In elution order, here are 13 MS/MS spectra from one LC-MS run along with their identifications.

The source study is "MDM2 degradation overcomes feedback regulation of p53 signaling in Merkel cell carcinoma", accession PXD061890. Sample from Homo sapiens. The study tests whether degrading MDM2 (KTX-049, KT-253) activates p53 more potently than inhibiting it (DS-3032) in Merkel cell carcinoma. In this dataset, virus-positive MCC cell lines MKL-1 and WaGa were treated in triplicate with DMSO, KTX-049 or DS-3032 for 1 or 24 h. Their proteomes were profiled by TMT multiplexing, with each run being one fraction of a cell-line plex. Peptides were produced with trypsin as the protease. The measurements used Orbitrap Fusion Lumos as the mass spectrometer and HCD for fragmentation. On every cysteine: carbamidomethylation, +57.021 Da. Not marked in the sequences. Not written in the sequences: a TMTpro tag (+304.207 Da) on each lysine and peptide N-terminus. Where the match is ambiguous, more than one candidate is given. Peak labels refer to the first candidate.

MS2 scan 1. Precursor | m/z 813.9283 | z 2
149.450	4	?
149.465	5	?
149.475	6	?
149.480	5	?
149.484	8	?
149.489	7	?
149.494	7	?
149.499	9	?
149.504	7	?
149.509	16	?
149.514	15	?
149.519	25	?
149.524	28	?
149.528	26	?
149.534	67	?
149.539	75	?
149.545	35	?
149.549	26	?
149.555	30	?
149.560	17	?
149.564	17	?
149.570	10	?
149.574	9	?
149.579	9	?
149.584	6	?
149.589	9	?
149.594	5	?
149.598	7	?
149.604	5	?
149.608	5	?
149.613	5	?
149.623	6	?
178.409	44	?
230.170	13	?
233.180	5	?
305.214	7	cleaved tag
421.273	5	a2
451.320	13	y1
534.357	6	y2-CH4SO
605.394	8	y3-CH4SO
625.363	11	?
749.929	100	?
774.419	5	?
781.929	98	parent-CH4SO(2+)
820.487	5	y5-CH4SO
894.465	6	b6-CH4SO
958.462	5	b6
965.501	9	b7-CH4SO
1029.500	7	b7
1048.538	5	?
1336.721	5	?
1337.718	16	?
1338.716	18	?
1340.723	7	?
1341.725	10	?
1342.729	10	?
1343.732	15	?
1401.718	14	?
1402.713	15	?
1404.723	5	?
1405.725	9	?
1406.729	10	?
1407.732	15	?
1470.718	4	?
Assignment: GSM[Oxidation]FSQAM[Oxidation]K (confidence 0.90)
Mods: oxidation on M3 and oxidation on M8; Precursor mass error: +1.1 ppm; Explained intensity: 17%; Neutral mass: 1625.842 Da

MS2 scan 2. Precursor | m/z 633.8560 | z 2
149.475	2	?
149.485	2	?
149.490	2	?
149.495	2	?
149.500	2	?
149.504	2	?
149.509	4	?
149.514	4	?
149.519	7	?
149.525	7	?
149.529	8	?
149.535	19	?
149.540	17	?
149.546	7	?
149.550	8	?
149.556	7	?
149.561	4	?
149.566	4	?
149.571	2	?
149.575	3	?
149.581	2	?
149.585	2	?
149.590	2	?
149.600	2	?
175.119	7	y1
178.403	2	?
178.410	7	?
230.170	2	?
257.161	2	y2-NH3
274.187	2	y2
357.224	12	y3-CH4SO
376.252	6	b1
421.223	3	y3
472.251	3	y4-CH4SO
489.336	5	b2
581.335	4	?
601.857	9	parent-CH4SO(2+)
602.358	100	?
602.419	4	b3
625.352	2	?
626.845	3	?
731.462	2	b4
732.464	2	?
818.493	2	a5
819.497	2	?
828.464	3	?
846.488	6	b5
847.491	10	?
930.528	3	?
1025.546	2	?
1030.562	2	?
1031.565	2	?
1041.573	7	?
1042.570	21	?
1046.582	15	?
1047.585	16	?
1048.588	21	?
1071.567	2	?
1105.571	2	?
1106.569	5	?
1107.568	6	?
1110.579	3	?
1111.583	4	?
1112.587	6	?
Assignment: AILEDM[Oxidation]VR (confidence 0.90)
Mods: oxidation on M6; Precursor mass error: +0.0 ppm; Explained intensity: 14%; Neutral mass: 1265.697 Da

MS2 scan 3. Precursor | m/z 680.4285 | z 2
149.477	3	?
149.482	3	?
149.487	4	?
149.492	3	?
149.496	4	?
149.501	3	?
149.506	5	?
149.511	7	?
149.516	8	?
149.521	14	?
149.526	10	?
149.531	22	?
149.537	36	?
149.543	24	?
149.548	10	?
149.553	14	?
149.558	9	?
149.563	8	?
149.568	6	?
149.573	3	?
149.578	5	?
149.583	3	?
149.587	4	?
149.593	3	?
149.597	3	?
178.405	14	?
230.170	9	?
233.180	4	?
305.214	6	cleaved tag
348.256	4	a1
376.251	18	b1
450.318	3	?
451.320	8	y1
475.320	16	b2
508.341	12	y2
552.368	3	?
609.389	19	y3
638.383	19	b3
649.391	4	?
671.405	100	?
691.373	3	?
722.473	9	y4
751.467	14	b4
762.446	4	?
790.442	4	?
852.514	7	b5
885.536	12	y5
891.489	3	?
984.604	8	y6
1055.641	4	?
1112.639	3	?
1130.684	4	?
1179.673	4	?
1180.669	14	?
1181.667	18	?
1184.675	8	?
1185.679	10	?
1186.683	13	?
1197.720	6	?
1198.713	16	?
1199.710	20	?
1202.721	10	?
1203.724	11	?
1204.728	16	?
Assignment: AVYITGK (confidence 0.99)
Mods: only the fixed ones; Precursor mass error: +0.4 ppm; Explained intensity: 23%; Neutral mass: 1358.842 Da

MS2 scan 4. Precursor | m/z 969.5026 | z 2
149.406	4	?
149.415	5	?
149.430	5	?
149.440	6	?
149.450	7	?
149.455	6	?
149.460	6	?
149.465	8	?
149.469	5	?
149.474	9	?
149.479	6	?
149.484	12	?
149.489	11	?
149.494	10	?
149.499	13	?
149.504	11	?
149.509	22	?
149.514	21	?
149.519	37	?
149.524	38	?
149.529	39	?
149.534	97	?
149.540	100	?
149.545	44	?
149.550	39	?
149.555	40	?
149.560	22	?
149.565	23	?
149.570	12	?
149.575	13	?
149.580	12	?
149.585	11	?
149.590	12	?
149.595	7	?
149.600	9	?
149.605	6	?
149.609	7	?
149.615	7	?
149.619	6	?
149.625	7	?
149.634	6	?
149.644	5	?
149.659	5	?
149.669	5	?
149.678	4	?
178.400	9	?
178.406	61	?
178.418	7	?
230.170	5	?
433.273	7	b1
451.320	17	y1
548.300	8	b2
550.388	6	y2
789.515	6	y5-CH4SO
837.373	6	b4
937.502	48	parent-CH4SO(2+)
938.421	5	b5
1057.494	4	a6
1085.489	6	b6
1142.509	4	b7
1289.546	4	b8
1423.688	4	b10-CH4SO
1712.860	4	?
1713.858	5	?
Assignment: QDCETFGM[Oxidation]VVK (confidence 0.90)
Mods: oxidation on M8; Precursor mass error: +1.2 ppm; Explained intensity: 13%; Neutral mass: 1936.991 Da

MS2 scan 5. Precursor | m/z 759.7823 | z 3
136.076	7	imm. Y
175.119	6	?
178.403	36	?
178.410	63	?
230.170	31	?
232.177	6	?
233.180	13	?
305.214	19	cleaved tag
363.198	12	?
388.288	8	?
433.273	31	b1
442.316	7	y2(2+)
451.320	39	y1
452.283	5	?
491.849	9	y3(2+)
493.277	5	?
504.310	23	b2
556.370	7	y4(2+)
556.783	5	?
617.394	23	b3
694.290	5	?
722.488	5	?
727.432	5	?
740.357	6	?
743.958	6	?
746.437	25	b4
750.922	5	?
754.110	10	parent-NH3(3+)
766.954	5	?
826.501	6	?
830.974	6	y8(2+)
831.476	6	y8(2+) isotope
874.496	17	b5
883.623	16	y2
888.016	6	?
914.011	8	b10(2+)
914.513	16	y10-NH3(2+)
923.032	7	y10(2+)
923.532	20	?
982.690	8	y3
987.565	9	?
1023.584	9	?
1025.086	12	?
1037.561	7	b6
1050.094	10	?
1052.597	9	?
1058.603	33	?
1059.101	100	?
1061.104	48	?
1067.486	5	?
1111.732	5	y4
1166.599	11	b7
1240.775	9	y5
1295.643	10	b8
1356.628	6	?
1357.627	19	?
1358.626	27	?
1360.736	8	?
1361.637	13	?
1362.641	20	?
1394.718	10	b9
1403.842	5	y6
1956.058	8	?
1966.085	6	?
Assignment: QALEQYEEVKK (confidence 0.99)
Mods: only the fixed ones; Precursor mass error: +2.3 ppm; Explained intensity: 36%; Neutral mass: 2276.325 Da

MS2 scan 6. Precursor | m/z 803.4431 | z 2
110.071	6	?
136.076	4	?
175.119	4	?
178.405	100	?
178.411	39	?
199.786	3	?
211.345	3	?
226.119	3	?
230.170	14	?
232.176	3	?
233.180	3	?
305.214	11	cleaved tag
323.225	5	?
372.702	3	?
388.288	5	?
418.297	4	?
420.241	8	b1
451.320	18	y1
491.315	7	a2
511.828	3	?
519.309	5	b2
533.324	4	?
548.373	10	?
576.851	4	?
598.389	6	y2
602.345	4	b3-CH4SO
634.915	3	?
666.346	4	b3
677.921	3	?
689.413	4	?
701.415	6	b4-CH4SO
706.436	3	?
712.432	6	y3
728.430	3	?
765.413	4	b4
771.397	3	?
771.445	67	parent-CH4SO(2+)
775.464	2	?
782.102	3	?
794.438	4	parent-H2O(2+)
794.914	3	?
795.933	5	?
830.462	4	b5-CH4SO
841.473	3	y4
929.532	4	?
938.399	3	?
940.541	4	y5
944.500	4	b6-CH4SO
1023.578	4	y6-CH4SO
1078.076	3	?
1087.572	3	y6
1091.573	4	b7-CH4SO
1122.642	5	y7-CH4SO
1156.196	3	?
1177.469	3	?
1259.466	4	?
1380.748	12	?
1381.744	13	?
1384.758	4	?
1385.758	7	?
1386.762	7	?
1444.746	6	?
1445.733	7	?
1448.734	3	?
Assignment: DVM[Oxidation]VENFK (confidence 0.90)
Mods: oxidation on M3; Precursor mass error: -0.8 ppm; Explained intensity: 35%; Neutral mass: 1604.872 Da

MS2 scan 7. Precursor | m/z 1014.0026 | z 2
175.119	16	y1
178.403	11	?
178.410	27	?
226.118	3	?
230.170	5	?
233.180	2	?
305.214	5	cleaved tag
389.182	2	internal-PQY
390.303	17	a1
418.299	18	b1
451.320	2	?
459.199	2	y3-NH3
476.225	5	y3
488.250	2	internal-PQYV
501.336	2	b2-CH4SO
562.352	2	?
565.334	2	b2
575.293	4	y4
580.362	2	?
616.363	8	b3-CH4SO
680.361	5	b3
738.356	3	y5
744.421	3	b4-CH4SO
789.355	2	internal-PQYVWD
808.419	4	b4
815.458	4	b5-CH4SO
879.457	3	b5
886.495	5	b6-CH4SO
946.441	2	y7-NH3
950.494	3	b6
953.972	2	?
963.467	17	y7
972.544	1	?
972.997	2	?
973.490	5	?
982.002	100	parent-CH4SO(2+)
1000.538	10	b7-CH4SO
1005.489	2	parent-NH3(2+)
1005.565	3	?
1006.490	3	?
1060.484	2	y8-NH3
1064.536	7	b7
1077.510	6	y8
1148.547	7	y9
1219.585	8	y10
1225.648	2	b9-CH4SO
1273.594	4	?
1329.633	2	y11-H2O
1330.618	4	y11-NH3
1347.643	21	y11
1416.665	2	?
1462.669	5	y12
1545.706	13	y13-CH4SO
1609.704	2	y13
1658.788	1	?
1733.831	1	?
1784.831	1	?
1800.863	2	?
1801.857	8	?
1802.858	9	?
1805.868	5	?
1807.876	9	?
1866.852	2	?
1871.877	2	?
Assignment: IM[Oxidation]DQAANPQYVWDR (confidence 0.99)
Mods: oxidation on M2; Precursor mass error: +0.2 ppm; Explained intensity: 73%; Neutral mass: 2025.991 Da

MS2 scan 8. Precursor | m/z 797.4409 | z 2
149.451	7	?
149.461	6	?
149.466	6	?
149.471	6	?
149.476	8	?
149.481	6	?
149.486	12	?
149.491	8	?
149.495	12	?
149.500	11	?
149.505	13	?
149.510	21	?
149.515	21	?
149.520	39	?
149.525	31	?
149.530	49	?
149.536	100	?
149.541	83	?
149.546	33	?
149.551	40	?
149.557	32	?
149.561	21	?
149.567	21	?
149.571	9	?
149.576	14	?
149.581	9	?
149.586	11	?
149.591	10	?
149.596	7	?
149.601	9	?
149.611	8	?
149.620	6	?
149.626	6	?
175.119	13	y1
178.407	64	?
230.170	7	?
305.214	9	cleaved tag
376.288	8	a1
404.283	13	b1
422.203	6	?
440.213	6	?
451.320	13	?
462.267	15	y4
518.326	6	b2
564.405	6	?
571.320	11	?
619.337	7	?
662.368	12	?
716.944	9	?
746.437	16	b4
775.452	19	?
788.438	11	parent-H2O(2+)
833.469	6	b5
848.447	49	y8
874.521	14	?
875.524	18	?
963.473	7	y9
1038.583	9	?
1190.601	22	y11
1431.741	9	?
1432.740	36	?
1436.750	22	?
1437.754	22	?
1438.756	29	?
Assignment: VNLDSLGESISR (confidence 0.90)
Mods: only the fixed ones; Precursor mass error: -1.4 ppm; Explained intensity: 15%; Neutral mass: 1592.867 Da

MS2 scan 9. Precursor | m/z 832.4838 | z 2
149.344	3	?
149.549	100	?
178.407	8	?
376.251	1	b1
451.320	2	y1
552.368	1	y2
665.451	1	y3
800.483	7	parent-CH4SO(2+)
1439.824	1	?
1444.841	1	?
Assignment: ATFM[Oxidation]EVLTK (confidence 0.90)
Mods: oxidation on M4; Precursor mass error: +1.1 ppm; Explained intensity: 10%; Neutral mass: 1662.953 Da

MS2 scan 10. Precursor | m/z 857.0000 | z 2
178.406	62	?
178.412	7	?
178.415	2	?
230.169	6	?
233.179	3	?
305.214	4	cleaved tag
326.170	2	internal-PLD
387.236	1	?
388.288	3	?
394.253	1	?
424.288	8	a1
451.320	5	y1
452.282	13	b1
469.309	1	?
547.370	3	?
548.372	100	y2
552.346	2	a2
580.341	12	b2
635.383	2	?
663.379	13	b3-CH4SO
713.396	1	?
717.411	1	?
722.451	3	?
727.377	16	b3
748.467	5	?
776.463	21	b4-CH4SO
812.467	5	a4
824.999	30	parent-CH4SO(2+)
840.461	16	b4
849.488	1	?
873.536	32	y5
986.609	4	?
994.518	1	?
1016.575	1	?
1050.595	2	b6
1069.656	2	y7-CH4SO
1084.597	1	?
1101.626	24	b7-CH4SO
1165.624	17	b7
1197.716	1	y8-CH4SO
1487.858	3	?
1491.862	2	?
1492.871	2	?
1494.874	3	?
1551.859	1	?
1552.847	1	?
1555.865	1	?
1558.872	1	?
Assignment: FQM[Oxidation]IPLDPK (confidence 0.99)
Mods: oxidation on M3; Precursor mass error: +1.5 ppm; Explained intensity: 72%; Neutral mass: 1711.985 Da

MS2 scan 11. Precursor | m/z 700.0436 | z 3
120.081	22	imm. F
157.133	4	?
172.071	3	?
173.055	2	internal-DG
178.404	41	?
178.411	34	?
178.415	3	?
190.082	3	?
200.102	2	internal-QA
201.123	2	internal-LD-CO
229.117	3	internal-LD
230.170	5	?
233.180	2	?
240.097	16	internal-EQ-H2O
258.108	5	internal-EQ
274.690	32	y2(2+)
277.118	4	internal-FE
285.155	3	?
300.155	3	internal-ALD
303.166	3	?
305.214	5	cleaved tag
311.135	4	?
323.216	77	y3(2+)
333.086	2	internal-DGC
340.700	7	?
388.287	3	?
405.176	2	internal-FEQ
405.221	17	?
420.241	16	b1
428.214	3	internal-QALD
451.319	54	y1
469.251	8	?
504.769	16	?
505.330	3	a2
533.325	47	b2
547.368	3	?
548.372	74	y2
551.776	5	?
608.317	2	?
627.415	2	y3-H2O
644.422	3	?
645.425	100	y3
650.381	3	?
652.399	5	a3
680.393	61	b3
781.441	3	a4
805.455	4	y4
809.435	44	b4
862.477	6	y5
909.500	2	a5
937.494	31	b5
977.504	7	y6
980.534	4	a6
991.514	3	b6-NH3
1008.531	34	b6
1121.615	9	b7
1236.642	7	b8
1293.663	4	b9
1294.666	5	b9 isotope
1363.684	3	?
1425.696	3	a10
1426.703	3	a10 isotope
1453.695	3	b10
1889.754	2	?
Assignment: DLFEQALDGCPPK (confidence 0.99)
Mods: only the fixed ones; Precursor mass error: +1.3 ppm; Explained intensity: 80%; Neutral mass: 2097.109 Da

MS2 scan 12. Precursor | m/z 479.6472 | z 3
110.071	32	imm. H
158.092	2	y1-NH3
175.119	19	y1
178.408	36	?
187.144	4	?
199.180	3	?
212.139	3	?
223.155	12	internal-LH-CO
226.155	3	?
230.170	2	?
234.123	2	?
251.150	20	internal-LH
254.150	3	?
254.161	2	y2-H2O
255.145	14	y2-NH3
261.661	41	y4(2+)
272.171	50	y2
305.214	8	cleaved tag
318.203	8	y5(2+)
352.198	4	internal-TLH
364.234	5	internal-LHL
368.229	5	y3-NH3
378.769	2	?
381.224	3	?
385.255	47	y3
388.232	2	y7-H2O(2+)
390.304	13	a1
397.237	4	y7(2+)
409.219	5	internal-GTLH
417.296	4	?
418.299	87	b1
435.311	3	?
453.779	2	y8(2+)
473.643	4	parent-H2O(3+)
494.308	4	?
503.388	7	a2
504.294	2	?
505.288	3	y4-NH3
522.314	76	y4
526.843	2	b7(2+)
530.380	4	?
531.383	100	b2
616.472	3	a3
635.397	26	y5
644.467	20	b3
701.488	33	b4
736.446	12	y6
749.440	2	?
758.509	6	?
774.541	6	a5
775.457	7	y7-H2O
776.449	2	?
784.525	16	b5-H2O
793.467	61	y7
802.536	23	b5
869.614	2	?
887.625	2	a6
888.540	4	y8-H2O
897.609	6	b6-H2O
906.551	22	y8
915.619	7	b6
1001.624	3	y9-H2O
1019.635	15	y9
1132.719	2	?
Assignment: LLLGTLHLPR (confidence 0.99)
Mods: only the fixed ones; Precursor mass error: -0.1 ppm; Explained intensity: 90%; Neutral mass: 1435.920 Da

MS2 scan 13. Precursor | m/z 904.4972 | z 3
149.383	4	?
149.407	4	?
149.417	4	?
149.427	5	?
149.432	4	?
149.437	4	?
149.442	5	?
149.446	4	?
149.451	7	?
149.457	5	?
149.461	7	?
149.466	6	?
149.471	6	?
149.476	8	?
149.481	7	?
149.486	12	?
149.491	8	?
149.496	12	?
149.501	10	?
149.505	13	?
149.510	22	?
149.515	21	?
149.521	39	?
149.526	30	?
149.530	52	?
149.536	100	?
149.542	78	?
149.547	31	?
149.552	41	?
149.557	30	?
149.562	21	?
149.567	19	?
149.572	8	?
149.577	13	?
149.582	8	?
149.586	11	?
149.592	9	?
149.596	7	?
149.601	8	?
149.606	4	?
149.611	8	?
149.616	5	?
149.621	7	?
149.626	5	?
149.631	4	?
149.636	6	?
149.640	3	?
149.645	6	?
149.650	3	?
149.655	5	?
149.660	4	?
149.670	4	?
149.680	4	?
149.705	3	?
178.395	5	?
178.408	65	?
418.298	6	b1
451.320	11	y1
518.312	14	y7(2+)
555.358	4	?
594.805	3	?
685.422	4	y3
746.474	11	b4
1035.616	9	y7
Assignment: ITINPGCVVVDGM[Oxidation]PPGVSFK (confidence 0.90)
Mods: oxidation on M13; Precursor mass error: +0.5 ppm; Explained intensity: 6%; Neutral mass: 2710.470 Da